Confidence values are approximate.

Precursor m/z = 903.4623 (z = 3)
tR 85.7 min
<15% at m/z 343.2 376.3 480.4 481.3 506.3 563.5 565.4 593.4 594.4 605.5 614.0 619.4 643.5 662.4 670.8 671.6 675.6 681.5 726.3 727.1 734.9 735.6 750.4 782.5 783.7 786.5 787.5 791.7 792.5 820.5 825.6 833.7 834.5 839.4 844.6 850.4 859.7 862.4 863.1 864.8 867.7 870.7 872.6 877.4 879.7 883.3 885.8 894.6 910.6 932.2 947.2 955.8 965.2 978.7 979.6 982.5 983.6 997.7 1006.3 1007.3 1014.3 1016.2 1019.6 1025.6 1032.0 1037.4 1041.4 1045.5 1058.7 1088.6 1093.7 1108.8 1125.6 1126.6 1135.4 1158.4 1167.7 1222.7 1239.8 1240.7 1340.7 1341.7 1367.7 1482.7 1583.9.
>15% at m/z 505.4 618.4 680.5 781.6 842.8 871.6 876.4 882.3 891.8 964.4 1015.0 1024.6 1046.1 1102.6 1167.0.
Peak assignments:
ion	m/z
y1	376.3
y2	505.4
y3	618.4
y4	781.6
y5	910.6
y7	1126.6
y8	1240.7
y10	1482.7
y11	1583.9
y15(2+)	1015.0
y16(2+)	1058.7
b2	480.4
b3	593.4
b4	680.5
b7	978.7
b8	1125.6
b9(2+)	614.0
b10	1340.7
b11(2+)	734.9
b13(2+)	842.8
b15(2+)	964.4
b16(2+)	1046.1
b17(2+)	1102.6
b18(2+)	1167.0
y8-18	1222.7
b17-18(2+)	1093.7
a3	565.4
y2 isotope	506.3
b3 isotope	594.4
y3 isotope	619.4
b4 isotope	681.5
y4 isotope	782.5
b10 isotope	1341.7
Shortlist:
1. (tmt)-LHISPSNM(ox)TNQNTN(deam)EYLEK(tmt) (prob. 45%)
2. (tmt)-LHISPSN(deam)M(ox)TNQNTNEYLEK(tmt) (prob. 30%)
3. (tmt)-LHISPSNM(ox)TN(deam)QNTNEYLEK(tmt) (prob. 10%)
4. (tmt)-LHISPSNM(ox)TNQN(deam)TNEYLEK(tmt) (prob. 10%)
Neutral mass: 2707.365 Da

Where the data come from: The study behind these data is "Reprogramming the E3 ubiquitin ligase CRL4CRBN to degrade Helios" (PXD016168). Sampled organism(s): Homo sapiens. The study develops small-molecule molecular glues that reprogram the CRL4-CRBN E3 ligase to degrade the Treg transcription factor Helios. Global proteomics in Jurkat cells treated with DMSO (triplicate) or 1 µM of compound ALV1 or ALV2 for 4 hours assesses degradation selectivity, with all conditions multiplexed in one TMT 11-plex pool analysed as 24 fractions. Experimental condition: run type: fraction series; strain: Jurkat; material: cells; health: T-cell acute lymphoblastic leukemia cell line; time: 4 hours; tmt channels: vehicle (DMSO) x3, ALV1 1 µM, ALV2 1 µM; fraction: 15. Digestion protease: trypsin. Instrument and fragmentation method: Orbitrap Fusion Lumos, CID. Fragment tolerance: 0.5 m/z.